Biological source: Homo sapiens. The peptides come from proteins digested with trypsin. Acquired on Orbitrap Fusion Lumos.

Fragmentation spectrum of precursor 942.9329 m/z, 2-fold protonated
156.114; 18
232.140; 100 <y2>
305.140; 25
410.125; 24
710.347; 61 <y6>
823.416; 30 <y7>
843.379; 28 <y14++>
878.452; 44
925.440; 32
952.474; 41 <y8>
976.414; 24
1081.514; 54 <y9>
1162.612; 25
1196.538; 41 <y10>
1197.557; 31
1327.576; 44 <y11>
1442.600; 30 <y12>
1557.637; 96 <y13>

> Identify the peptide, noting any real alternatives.
- AKKDDMDEEISIYDGR, 99%